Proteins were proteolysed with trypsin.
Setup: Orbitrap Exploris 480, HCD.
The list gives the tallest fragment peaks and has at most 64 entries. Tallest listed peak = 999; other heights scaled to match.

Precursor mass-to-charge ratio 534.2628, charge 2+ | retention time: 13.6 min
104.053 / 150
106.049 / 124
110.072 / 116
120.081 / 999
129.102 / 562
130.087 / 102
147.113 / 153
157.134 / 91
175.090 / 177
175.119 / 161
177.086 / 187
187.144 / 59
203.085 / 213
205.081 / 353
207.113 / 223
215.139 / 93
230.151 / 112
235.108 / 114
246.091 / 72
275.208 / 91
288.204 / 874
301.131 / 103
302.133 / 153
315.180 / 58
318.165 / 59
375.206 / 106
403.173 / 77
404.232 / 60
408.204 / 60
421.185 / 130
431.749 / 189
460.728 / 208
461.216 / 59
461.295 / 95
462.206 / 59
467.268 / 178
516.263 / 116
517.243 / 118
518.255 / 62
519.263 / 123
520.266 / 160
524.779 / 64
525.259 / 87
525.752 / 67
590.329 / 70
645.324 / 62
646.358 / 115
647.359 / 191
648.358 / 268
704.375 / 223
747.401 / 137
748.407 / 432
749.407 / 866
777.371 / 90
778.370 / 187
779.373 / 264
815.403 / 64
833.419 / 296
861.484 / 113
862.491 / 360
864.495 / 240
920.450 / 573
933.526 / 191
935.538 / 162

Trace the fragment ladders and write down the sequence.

Taking the precursor at m/z 534.2628 with its charge of 2+, we get a neutral mass of 1066.511 Da.

y series, read from the C-terminus, starting from water plus a proton (19.018):
y1 147.113: +128.095 = K
y2 275.208: +128.095 = K
y3 461.295: +186.087 = W
y4 590.329: +129.034 = E
y5 704.375: +114.046 = N
y6 833.419: +129.044 = E
y7 920.450: +87.031 = S
Spacing between the final y ion and MH+: 147.07 = F

The peptide in the match is FSENEWKK, at 1066.508 Da by calculation.

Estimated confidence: almost certain
Ion assignments: 120.081 F immonium | 129.102 y1-H2O | 130.087 y1-NH3 | 147.113 y1 | 207.113 a2 | 235.108 b2 | 275.208 y2 | 408.204 y6-H2O(2+) | 460.728 y7(2+) | 461.216 b7(2+) | 461.295 y3 | 525.259 p-H2O(2+) | 525.752 p-NH3(2+) | 590.329 y4 | 704.375 y5 | 815.403 y6-H2O | 833.419 y6 | 920.450 y7